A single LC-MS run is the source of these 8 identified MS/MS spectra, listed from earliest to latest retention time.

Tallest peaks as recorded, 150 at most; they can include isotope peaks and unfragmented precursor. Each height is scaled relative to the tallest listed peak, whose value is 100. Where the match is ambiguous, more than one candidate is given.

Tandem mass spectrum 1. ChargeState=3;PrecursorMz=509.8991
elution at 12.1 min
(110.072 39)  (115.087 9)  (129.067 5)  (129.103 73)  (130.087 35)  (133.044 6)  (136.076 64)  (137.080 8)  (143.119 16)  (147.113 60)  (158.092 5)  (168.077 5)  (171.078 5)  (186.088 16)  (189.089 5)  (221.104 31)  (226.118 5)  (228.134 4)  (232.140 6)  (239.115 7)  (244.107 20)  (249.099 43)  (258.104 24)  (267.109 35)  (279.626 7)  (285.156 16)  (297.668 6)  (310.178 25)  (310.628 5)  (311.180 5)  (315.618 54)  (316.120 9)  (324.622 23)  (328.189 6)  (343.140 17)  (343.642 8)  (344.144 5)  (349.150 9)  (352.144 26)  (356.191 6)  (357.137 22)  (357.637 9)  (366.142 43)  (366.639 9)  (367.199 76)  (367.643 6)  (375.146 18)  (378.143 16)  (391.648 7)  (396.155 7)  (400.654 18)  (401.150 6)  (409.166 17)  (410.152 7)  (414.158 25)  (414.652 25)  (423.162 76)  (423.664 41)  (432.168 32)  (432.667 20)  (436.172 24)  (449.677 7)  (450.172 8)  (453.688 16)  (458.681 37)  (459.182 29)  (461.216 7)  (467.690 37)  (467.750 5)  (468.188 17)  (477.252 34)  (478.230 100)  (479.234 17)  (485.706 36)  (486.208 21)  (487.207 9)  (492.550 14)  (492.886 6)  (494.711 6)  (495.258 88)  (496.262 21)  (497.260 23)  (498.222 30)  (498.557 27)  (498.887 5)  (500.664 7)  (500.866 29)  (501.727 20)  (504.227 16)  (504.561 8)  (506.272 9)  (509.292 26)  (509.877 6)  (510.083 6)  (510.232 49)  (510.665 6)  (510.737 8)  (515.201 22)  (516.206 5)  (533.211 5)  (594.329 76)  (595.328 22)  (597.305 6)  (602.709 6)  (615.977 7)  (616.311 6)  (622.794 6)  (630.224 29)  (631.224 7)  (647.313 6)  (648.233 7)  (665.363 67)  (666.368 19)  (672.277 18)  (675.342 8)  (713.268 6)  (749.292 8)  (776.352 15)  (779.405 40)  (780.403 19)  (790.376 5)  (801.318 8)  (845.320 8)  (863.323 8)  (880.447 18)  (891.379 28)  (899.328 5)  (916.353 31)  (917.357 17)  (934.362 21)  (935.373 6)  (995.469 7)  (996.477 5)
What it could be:
#1 EHEHDTNAVQGYK	99%
Species: Nezara viridula
Marked peaks: 147.11 -> y1 +K, 310.18 -> y2 +Y, 367.20 -> y3 +G, 495.26 -> y4 +Q, 594.33 -> y5 +V, 297.67 -> y5^2, 665.36 -> y6 +A, 779.41 -> y7 +N, 880.45 -> y8 +T, 995.47 -> y9 +D, 267.11 -> b2 +EH, 396.16 -> b3 +E, 533.21 -> b4 +H, 648.23 -> b5 +D, 324.62 -> b5^2, 749.29 -> b6 +T, 375.15 -> b6^2, 863.32 -> b7 +N, 432.17 -> b7^2, 934.36 -> b8 +A, 467.69 -> b8^2, 129.10 -> y1-H2O, 130.09 -> y1-NH3, 478.23 -> y4-NH3, 622.79 -> y11-NH3^2, 249.10 -> b2-H2O, 378.14 -> b3-H2O, 515.20 -> b4-H2O, 258.10 -> b4-H2O^2, 630.22 -> b5-H2O, 315.62 -> b5-H2O^2, 366.14 -> b6-H2O^2, 845.32 -> b7-H2O, 423.16 -> b7-H2O^2, 916.35 -> b8-H2O, 458.68 -> b8-H2O^2, 239.12 -> a2, 504.23 -> prec-NH3^3, 158.09 -> NA-CO internal, 186.09 -> NA internal, 228.13 -> VQ internal, 285.16 -> NAV internal, 349.15 -> QGY internal, 356.19 -> AVQG internal, 468.19 -> HDTN internal, 110.07 -> Imm-H, 136.08 -> Imm-Y, 137.08 -> Imm-Y+i, 311.18 -> y2+i, 316.12 -> b5-H2O^2+i, 423.66 -> b7-H2O^2+i, 432.67 -> b7^2+i, 459.18 -> b8-H2O^2+i, 479.23 -> y4-NH3+i, 496.26 -> y4+i, 504.56 -> prec-NH3^3+i, 516.21 -> b4-H2O+i, 595.33 -> y5+i, 631.22 -> b5-H2O+i, 666.37 -> y6+i, 780.40 -> y7+i, 917.36 -> b8-H2O+i, 935.37 -> b8+i, 996.48 -> y9+i

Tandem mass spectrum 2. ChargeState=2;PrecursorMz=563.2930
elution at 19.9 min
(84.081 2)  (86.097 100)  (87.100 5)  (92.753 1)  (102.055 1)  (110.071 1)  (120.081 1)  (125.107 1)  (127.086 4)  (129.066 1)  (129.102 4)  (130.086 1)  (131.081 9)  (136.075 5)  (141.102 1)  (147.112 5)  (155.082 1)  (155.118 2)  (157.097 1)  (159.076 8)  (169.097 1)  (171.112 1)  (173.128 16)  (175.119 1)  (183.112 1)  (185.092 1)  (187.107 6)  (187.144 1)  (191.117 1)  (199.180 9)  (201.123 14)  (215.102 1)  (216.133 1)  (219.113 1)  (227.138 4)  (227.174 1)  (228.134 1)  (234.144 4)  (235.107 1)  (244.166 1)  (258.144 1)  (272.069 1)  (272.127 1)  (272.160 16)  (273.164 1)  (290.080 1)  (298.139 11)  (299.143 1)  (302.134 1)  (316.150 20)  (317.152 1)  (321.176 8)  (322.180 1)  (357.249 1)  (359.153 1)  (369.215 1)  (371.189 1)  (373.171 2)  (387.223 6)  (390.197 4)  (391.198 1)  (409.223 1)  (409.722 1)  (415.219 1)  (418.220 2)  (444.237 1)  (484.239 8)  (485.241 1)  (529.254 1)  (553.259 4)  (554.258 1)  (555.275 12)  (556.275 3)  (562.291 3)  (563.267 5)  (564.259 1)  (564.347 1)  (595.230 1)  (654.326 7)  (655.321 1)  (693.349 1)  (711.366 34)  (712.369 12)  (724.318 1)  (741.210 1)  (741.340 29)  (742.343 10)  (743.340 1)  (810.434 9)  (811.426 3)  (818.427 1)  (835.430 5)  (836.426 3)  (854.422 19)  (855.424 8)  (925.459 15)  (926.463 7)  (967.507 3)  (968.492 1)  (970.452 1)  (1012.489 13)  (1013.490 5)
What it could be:
#1 LSDVGVAYSSK	99%
Species: Nezara viridula
Marked peaks: 147.11 -> y1 +K, 234.14 -> y2 +S, 321.18 -> y3 +S, 484.24 -> y4 +Y, 555.28 -> y5 +A, 711.37 -> y7 +GV, 810.43 -> y8 +V, 925.46 -> y9 +D, 1012.49 -> y10 +S, 201.12 -> b2 +LS, 316.15 -> b3 +D, 415.22 -> b4 +V, 129.10 -> y1-H2O, 130.09 -> y1-NH3, 216.13 -> y2-H2O, 693.35 -> y7-H2O, 183.11 -> b2-H2O, 298.14 -> b3-H2O, 173.13 -> a2, 387.22 -> a4, 157.10 -> VG internal, 171.11 -> VA internal, 187.11 -> DV-CO internal, 215.10 -> DV internal, 228.13 -> GVA internal, 235.11 -> AY internal, 302.13 -> SDV internal, 359.15 -> SDVG internal, 371.19 -> DVGV internal, 391.20 -> GVAY internal, 84.08 -> Imm-K-NH3, 86.10 -> Imm-L/I, 136.08 -> Imm-Y, 87.10 -> Imm-L/I+i, 299.14 -> b3-H2O+i, 317.15 -> b3+i, 322.18 -> y3+i, 485.24 -> y4+i, 556.28 -> y5+i, 712.37 -> y7+i, 926.46 -> y9+i, 1013.49 -> y10+i
Further peaks fit a co-eluting peptide: SAIISTYNEK, 2+, precursor 563.29. Ions: 159.08 -> b2, 272.16 -> b3, 390.20 -> y3, 553.26 -> y4, 741.34 -> y6, 854.42 -> y7, 967.51 -> y8

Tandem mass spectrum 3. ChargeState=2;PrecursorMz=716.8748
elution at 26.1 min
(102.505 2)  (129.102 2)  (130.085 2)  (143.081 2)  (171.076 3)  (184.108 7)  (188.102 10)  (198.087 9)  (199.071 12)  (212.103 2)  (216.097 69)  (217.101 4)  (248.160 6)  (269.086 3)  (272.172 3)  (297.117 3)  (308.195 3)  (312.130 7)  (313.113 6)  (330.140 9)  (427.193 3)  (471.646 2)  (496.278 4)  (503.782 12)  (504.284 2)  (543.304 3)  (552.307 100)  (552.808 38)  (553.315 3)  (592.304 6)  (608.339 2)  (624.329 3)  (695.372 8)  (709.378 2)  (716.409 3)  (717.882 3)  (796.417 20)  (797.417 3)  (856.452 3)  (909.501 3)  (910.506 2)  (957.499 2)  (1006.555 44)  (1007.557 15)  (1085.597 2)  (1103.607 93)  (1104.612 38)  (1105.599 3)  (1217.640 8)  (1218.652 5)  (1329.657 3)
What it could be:
#1 NTNPPITAQTFTK	99%
Species: Nezara viridula
Marked peaks: 248.16 -> y2 +TK, 496.28 -> y4 +TF, 624.33 -> y5 +Q, 695.37 -> y6 +A, 796.42 -> y7 +T, 909.50 -> y8 +I, 1006.56 -> y9 +P, 503.78 -> y9^2, 1103.61 -> y10 +P, 552.31 -> y10^2, 1217.64 -> y11 +N, 216.10 -> b2 +NT, 330.14 -> b3 +N, 427.19 -> b4 +P, 129.10 -> y1-H2O, 130.09 -> y1-NH3, 1085.60 -> y10-H2O, 543.30 -> y10-H2O^2, 198.09 -> b2-H2O, 199.07 -> b2-NH3, 312.13 -> b3-H2O, 313.11 -> b3-NH3, 188.10 -> a2, 184.11 -> NP-CO internal, 212.10 -> NP internal, 308.20 -> PPI internal, 608.34 -> PPITAQ internal, 217.10 -> b2+i, 504.28 -> y9^2+i, 552.81 -> y10^2+i, 553.32 -> y10^2+2i, 797.42 -> y7+i, 910.51 -> y8+i, 1007.56 -> y9+i, 1104.61 -> y10+i, 1218.65 -> y11+i

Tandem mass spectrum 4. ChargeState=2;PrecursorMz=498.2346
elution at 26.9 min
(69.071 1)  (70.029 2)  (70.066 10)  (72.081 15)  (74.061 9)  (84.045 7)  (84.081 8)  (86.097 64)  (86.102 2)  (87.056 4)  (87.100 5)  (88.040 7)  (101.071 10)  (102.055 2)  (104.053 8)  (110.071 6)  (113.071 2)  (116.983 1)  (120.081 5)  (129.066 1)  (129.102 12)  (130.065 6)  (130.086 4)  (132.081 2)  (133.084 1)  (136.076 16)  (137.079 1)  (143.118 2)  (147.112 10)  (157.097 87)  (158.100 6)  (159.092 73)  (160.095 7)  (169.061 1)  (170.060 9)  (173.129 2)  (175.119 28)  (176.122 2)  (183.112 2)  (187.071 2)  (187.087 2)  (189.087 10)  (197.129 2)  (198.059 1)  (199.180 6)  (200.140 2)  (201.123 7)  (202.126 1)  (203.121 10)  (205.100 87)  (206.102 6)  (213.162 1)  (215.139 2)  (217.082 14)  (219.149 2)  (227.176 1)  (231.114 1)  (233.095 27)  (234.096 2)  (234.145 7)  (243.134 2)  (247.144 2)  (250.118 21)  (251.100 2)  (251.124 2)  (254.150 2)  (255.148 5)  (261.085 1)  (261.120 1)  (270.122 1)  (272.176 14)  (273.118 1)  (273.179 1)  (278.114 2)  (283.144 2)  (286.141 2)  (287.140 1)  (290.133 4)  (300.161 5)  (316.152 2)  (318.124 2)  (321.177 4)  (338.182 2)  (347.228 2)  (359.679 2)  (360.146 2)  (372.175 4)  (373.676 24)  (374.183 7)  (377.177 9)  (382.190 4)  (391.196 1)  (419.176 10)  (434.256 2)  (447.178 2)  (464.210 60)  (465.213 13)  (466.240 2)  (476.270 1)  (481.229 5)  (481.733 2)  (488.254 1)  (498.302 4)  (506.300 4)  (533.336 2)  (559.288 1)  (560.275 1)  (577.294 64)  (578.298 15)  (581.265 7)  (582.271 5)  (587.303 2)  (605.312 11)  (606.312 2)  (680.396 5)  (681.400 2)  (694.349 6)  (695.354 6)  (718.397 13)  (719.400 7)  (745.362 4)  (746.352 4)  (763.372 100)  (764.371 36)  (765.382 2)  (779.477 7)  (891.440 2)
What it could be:
#1 TMWLSSDR	99%
Species: Nezara viridula
Marked peaks: 175.12 -> y1 +R, 377.18 -> y3 +SD, 464.21 -> y4 +S, 577.29 -> y5 +L, 763.37 -> y6 +W, 382.19 -> y6^2, 233.10 -> b2 +TM, 419.18 -> b3 +W, 273.12 -> y2-NH3, 447.18 -> y4-NH3, 559.29 -> y5-H2O, 745.36 -> y6-H2O, 746.35 -> y6-NH3, 373.68 -> y6-NH3^2, 74.06 -> a1, 205.10 -> a2, 173.13 -> LS-CO internal, 183.11 -> LS-H2O internal, 201.12 -> LS internal, 86.10 -> Imm-L/I, 88.04 -> Imm-D, 104.05 -> Imm-M, 159.09 -> Imm-W, 87.10 -> Imm-L/I+i, 160.10 -> Imm-W+i, 176.12 -> y1+i, 202.13 -> LS internal+i, 206.10 -> a2+i, 234.10 -> b2+i, 465.21 -> y4+i, 578.30 -> y5+i, 764.37 -> y6+i, 765.38 -> y6+2i

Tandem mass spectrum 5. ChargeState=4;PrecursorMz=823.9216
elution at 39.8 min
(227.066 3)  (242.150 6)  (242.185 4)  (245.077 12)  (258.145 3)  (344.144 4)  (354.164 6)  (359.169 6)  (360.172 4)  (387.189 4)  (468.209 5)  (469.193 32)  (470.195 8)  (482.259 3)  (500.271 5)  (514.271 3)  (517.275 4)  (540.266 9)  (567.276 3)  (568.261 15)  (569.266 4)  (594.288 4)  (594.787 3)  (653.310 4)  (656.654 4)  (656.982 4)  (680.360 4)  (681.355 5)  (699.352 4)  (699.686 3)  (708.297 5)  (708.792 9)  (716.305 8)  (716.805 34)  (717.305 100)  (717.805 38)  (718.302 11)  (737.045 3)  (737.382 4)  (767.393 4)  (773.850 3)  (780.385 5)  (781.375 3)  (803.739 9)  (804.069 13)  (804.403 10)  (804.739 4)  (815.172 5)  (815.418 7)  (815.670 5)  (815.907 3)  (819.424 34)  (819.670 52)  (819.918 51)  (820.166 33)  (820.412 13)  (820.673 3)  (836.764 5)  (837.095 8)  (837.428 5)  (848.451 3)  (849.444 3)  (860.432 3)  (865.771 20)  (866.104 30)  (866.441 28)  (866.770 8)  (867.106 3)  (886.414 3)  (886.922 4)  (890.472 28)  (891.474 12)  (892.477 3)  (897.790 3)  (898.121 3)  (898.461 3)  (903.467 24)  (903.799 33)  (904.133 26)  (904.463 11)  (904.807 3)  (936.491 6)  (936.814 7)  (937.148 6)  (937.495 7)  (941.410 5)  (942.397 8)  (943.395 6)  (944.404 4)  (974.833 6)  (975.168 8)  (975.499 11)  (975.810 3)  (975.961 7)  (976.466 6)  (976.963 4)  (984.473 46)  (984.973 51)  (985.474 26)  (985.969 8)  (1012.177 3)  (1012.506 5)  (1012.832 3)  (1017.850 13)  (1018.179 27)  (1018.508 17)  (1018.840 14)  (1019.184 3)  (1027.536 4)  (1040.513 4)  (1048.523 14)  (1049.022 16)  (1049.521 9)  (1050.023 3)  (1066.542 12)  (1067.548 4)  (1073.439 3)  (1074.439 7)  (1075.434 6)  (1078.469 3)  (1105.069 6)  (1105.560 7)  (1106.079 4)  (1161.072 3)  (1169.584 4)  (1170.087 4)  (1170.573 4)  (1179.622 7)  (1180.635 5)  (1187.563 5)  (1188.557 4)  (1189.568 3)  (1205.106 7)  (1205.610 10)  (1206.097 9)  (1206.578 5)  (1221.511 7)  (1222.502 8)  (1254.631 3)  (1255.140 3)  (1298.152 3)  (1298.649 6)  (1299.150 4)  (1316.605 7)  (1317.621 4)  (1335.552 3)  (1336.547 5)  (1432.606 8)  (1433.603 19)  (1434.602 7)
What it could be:
#1 QIEDVLSVAEIKPVNNQVEC[Carbamidomethyl]HPYLNQQK	99%
Species: Nezara viridula
Marked peaks: 517.28 -> y4, 890.47 -> y7 +PYL, 1027.54 -> y8 +H, 514.27 -> y8^2, 1187.56 -> y9 +C[Carbamidomethyl], 594.29 -> y9^2, 1316.61 -> y10 +E, 886.41 -> y14^2, 984.47 -> y16^2 +PV, 656.65 -> y16^3, 1048.52 -> y17^2 +K, 699.35 -> y17^3, 1105.07 -> y18^2 +I, 737.05 -> y18^3, 1169.58 -> y19^2 +E, 1205.11 -> y20^2 +A, 803.74 -> y20^3, 1254.63 -> y21^2 +V, 836.76 -> y21^3, 1298.15 -> y22^2 +S, 865.77 -> y22^3, 903.47 -> y23^3 +L, 936.49 -> y24^3 +V, 974.83 -> y25^3 +D, 1017.85 -> y26^3 +E, 242.15 -> b2 +QI, 258.15 -> y2-NH3, 975.96 -> y16-NH3^2, 1161.07 -> y19-NH3^2, 354.16 -> b3-NH3, 468.21 -> b4-H2O, 469.19 -> b4-NH3, 567.28 -> b5-H2O, 568.26 -> b5-NH3, 680.36 -> b6-H2O, 767.39 -> b7-H2O, 937.50 -> b9-H2O, 1066.54 -> b10-H2O, 1179.62 -> b11-H2O, 819.42 -> prec-H2O^4, 819.67 -> prec-NH3^4, 227.07 -> ED-H2O internal, 242.19 -> IK internal, 245.08 -> ED internal, 344.14 -> EDV internal, 387.19 -> SVAE internal, 470.20 -> b4-NH3+i, 569.27 -> b5-NH3+i, 594.79 -> y9^2+i, 699.69 -> y17^3+i, 737.38 -> y18^3+i, 804.07 -> y20^3+i, 804.40 -> y20^3+2i, 804.74 -> y20^3+3i, 819.92 -> prec-NH3^4+i, 820.17 -> prec-NH3^4+2i, 820.41 -> prec-NH3^4+3i, 837.10 -> y21^3+i, 837.43 -> y21^3+2i, 866.10 -> y22^3+i, 866.44 -> y22^3+2i, 866.77 -> y22^3+3i, 886.92 -> y14^2+i, 891.47 -> y7+i, 892.48 -> y7+2i, 903.80 -> y23^3+i, 904.13 -> y23^3+2i, 904.46 -> y23^3+3i, 975.17 -> y25^3+i, 975.50 -> y25^3+2i, 976.47 -> y16-NH3^2+i, 976.96 -> y16-NH3^2+2i, 984.97 -> y16^2+i, 985.47 -> y16^2+2i, 985.97 -> y16^2+3i, 1018.18 -> y26^3+i, 1018.51 -> y26^3+2i, 1018.84 -> y26^3+3i, 1049.02 -> y17^2+i, 1049.52 -> y17^2+2i, 1050.02 -> y17^2+3i, 1067.55 -> b10-H2O+i, 1170.09 -> y19^2+i, 1180.64 -> b11-H2O+i, 1188.56 -> y9+i, 1189.57 -> y9+2i, 1205.61 -> y20^2+i, 1255.14 -> y21^2+i, 1298.65 -> y22^2+i, 1299.15 -> y22^2+2i

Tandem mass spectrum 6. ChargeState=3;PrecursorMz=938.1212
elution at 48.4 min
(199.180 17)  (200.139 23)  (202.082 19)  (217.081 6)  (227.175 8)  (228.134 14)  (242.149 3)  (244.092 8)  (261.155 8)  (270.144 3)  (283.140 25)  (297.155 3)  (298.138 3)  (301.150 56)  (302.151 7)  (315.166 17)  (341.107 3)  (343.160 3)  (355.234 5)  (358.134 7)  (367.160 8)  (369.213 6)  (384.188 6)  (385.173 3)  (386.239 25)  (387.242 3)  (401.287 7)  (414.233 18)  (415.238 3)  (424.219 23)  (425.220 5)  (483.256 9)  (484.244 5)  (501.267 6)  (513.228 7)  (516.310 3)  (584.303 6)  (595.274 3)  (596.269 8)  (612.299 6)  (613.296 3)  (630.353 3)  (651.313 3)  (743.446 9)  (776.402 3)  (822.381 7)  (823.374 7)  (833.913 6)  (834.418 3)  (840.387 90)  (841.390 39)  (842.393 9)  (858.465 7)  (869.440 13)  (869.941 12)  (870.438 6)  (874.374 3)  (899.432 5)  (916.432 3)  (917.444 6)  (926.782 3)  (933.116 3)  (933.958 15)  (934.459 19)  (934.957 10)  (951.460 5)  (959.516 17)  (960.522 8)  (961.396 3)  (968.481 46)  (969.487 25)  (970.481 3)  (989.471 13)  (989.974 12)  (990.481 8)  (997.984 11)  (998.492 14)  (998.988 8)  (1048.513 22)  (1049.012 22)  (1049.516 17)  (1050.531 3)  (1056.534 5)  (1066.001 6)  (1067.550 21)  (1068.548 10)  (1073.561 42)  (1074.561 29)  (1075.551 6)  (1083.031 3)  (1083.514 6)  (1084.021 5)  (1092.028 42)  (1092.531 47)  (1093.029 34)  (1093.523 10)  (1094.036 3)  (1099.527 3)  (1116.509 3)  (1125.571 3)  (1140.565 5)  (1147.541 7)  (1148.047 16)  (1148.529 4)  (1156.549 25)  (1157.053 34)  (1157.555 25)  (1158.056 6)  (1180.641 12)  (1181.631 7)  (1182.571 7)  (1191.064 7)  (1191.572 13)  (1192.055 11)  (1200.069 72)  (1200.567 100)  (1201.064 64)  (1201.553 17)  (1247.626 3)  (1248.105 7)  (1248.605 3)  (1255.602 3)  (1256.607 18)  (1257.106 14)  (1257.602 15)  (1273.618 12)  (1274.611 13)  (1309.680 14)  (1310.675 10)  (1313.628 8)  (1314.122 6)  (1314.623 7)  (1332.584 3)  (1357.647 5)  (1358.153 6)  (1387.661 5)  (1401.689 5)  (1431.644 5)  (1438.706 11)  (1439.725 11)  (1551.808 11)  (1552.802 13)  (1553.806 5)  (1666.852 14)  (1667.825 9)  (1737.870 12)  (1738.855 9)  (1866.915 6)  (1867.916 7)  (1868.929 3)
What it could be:
#1 VSNLSESTQEADLEELVKPFGDYNK	99%
Species: Nezara viridula
Marked peaks: 261.16 -> y2 +NK, 424.22 -> y3 +Y, 596.27 -> y5 +GD, 840.39 -> y7 +PF, 968.48 -> y8 +K, 1067.55 -> y9 +V, 1180.64 -> y10 +L, 1309.68 -> y11 +E, 1438.71 -> y12 +E, 1551.81 -> y13 +L, 776.40 -> y13^2, 833.91 -> y14^2 +D, 1737.87 -> y15 +A, 869.44 -> y15^2, 1866.92 -> y16 +E, 933.96 -> y16^2, 997.98 -> y17^2 +Q, 1048.51 -> y18^2 +T, 1092.03 -> y19^2 +S, 1156.55 -> y20^2 +E, 1200.07 -> y21^2 +S, 1256.61 -> y22^2 +L, 1313.63 -> y23^2 +N, 301.15 -> b3 +VSN, 414.23 -> b4 +L, 501.27 -> b5 +S, 822.38 -> y7-H2O, 951.46 -> y8-NH3, 989.47 -> y17-NH3^2, 1083.03 -> y19-H2O^2, 1083.51 -> y19-NH3^2, 1147.54 -> y20-H2O^2, 1148.05 -> y20-NH3^2, 1191.06 -> y21-H2O^2, 1248.11 -> y22-NH3^2, 283.14 -> b3-H2O, 483.26 -> b5-H2O, 484.24 -> b5-NH3, 612.30 -> b6-H2O, 386.24 -> a4, 200.14 -> NL-CO internal, 202.08 -> SN internal, 217.08 -> SE internal, 228.13 -> NL internal, 297.16 -> SNL-H2O internal, 302.15 -> PFG internal, 315.17 -> SNL internal, 387.24 -> a4+i, 415.24 -> b4+i, 425.22 -> y3+i, 834.42 -> y14^2+i, 841.39 -> y7+i, 842.39 -> y7+2i, 869.94 -> y15^2+i, 870.44 -> y15^2+2i, 934.46 -> y16^2+i, 934.96 -> y16^2+2i, 969.49 -> y8+i, 989.97 -> y17-NH3^2+i, 990.48 -> y17-NH3^2+2i, 998.49 -> y17^2+i, 998.99 -> y17^2+2i, 1049.01 -> y18^2+i, 1049.52 -> y18^2+2i, 1068.55 -> y9+i, 1084.02 -> y19-NH3^2+i, 1092.53 -> y19^2+i, 1093.03 -> y19^2+2i, 1093.52 -> y19^2+3i, 1157.05 -> y20^2+i, 1157.56 -> y20^2+2i, 1158.06 -> y20^2+3i, 1191.57 -> y21-H2O^2+i, 1200.57 -> y21^2+i, 1201.06 -> y21^2+2i, 1248.61 -> y22-NH3^2+i, 1257.11 -> y22^2+i, 1257.60 -> y22^2+2i, 1310.68 -> y11+i, 1314.12 -> y23^2+i, 1314.62 -> y23^2+2i, 1552.80 -> y13+i, 1553.81 -> y13+2i, 1867.92 -> y16+i, 1868.93 -> y16+2i

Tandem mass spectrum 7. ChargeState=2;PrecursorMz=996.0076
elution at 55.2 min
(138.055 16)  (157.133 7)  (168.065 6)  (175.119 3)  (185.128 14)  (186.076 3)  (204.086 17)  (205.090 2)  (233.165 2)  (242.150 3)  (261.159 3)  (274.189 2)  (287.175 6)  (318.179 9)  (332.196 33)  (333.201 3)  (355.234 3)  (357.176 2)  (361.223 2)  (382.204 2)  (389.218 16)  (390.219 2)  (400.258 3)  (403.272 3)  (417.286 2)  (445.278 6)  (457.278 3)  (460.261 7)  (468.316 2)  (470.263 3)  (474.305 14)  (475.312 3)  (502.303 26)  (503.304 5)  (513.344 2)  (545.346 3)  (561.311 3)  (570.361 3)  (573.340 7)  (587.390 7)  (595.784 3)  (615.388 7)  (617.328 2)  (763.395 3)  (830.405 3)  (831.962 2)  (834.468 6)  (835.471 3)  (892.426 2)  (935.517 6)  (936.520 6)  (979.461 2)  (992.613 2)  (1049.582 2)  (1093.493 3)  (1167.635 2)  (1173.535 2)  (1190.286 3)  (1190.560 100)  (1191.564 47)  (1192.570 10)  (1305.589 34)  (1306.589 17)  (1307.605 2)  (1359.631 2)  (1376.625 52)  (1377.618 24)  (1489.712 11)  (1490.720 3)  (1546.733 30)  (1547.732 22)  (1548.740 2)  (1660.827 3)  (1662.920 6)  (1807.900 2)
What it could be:
#1 AIFLGIADPNSEMATWVR	99%
Species: Nezara viridula
Marked peaks: 175.12 -> y1 +R, 274.19 -> y2 +V, 460.26 -> y3 +W, 561.31 -> y4 +T, 763.40 -> y6 +MA, 892.43 -> y7 +E, 979.46 -> y8 +S, 1093.49 -> y9 +N, 1190.56 -> y10 +P, 595.78 -> y10^2, 1305.59 -> y11 +D, 1376.63 -> y12 +A, 1489.71 -> y13 +I, 1546.73 -> y14 +G, 830.41 -> y15^2 +L, 185.13 -> b2 +AI, 332.20 -> b3 +F, 445.28 -> b4 +L, 502.30 -> b5 +G, 615.39 -> b6 +I, 1173.54 -> y10-NH3, 157.13 -> a2, 417.29 -> a4, 474.31 -> a5, 587.39 -> a6, 233.17 -> IF-CO internal, 242.15 -> GIA internal, 261.16 -> IF internal, 318.18 -> FLG internal, 355.23 -> LGIA internal, 357.18 -> GIAD internal, 333.20 -> b3+i, 475.31 -> a5+i, 503.30 -> b5+i, 1191.56 -> y10+i, 1192.57 -> y10+2i, 1306.59 -> y11+i, 1377.62 -> y12+i, 1490.72 -> y13+i, 1547.73 -> y14+i, 1548.74 -> y14+2i

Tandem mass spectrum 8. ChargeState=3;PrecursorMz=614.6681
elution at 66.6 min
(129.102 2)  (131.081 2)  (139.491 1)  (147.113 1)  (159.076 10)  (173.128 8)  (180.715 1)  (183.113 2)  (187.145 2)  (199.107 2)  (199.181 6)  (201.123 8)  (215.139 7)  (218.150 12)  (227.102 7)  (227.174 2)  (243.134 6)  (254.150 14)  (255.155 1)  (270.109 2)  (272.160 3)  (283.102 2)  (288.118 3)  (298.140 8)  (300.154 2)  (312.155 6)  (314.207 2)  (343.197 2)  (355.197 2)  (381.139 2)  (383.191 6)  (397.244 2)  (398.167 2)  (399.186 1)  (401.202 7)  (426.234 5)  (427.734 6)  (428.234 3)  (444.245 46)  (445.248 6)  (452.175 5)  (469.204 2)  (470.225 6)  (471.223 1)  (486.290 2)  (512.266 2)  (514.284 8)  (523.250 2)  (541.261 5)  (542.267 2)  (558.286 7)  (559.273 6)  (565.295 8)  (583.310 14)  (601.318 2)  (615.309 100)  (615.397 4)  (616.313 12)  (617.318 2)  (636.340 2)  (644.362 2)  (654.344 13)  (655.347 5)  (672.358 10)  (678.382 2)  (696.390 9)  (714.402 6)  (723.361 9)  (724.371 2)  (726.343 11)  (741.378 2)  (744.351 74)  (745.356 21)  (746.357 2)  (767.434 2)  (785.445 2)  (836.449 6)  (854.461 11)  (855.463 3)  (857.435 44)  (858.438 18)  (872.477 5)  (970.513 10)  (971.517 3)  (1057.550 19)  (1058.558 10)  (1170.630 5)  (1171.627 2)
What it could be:
#1 ASIADTLISLIEGNPEAK	99%
Species: Nezara viridula
Marked peaks: 147.11 -> y1 +K, 218.15 -> y2 +A, 444.25 -> y4 +PE, 558.29 -> y5 +N, 744.35 -> y7 +EG, 857.44 -> y8 +I, 970.51 -> y9 +L, 1057.55 -> y10 +S, 1170.63 -> y11 +I, 159.08 -> b2 +AS, 272.16 -> b3 +I, 343.20 -> b4 +A, 559.27 -> b6 +DT, 672.36 -> b7 +L, 785.45 -> b8 +I, 872.48 -> b9 +S, 129.10 -> y1-H2O, 201.12 -> y2-NH3, 426.23 -> y4-H2O, 726.34 -> y7-H2O, 254.15 -> b3-H2O, 541.26 -> b6-H2O, 654.34 -> b7-H2O, 767.43 -> b8-H2O, 854.46 -> b9-H2O, 131.08 -> a2, 644.36 -> a7, 187.15 -> TL-CO internal, 199.11 -> PE-CO internal, 199.18 -> LI-CO internal, 215.14 -> TL internal, 227.10 -> PE internal, 227.17 -> LI internal, 243.13 -> IE internal, 270.11 -> ADT-H2O internal, 288.12 -> ADT internal, 298.14 -> PEA internal, 300.15 -> IAD internal, 314.21 -> LIS internal, 398.17 -> EGNP internal, 401.20 -> IADT internal, 255.16 -> b3-H2O+i, 445.25 -> y4+i, 542.27 -> b6-H2O+i, 655.35 -> b7-H2O+i, 745.36 -> y7+i, 746.36 -> y7+2i, 855.46 -> b9-H2O+i, 858.44 -> y8+i, 971.52 -> y9+i, 1058.56 -> y10+i, 1171.63 -> y11+i

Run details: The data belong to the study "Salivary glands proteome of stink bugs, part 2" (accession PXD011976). Sample species: Nezara viridula. Salivary glands from four mature females dissected, crushed and sonicated in extraction buffer; reduced, alkylated, cleaned up with a 2D Clean-Up Kit, digested in solution with trypsin; LC-MS/MS on Q Exactive Plus, positive ion mode. Experimental condition: material: salivary glands; sex and stage: mature female; extract: soluble protein extract, trypsin digest. The digestion used trypsin. Which instrument? Q Exactive Plus.